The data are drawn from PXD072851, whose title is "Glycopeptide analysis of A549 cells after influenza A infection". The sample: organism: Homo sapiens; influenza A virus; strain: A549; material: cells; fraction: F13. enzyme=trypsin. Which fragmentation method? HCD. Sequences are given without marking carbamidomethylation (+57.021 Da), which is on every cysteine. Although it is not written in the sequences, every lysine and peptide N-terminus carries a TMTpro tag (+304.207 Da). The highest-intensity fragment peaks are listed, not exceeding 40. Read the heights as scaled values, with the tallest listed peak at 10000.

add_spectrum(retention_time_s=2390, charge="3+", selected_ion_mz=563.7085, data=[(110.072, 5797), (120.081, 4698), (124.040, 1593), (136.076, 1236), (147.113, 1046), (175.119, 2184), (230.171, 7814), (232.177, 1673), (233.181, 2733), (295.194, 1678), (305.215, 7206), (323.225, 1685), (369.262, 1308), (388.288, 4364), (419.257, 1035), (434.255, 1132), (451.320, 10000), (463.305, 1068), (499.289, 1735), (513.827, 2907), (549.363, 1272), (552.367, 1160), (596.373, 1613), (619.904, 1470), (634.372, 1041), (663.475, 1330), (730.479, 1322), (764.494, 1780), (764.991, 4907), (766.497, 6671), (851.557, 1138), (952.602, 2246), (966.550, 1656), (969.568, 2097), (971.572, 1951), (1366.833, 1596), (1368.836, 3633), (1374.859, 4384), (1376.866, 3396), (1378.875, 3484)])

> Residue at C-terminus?
That is lysine (K).

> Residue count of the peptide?
A total of 7 residues.

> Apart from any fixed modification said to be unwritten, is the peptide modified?
The answer is no.

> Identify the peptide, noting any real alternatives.
KTSTVLK
Confidence: 0.99

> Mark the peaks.
y1 (451.32); y3 (663.48); y5 (851.56); y6 (952.60); b1(2+) (369.26); b3(2+) (463.31); b4(2+) (513.83); b6(2+) (619.90); tag ion (305.22)

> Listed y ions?
y1, y3, y5 and y6.

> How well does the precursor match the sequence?
The expected m/z is 563.7079, making the error +1.1 ppm.